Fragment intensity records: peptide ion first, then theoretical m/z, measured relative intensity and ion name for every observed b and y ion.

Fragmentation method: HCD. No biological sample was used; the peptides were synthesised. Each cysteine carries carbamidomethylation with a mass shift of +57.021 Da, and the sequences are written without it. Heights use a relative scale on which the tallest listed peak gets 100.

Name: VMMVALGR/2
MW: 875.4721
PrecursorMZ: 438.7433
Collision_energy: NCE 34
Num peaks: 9
175.119 33 y1
231.116 37 b2
232.140 11 y2
345.224 9 y3
362.157 5 b3
416.262 46 y4
515.330 53 y5
646.370 100 y6
777.411 26 y7

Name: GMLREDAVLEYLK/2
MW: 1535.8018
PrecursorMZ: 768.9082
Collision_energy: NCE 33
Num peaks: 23
147.113 40 y1
189.069 2 b2
260.197 28 y2
302.153 1 b3
387.184 1 b7^2
423.260 21 y3
436.718 3 b8^2
458.254 3 b4
493.260 6 b9^2
552.303 8 y4
557.782 5 b10^2
587.297 2 b5
639.313 1 b11^2
665.387 5 y5
702.324 16 b6
773.361 14 b7
835.492 2 y7
872.429 40 b8
985.514 30 b9
1079.562 3 y9
1114.556 100 b10
1277.620 37 b11
1390.703 14 b12

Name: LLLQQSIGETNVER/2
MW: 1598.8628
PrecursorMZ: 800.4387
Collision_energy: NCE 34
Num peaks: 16
175.119 29 y1
227.175 66 b2
304.162 11 y2
340.259 10 b3
403.230 5 y3
468.318 4 b4
517.273 7 y4
618.321 23 y5
683.409 3 b6
747.363 15 y6
804.385 100 y7
917.469 39 y8
1004.501 96 y9
1132.559 83 y10
1260.618 39 y11
1373.702 21 y12

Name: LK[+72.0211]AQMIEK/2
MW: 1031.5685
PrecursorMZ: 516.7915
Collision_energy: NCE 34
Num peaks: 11
147.113 23 y1
276.155 19 y2
314.207 25 b2
385.245 7 b3
389.239 17 y3
513.303 7 b4
520.280 16 y4
644.344 11 b5
648.339 10 y5
719.376 100 y6
919.492 39 y7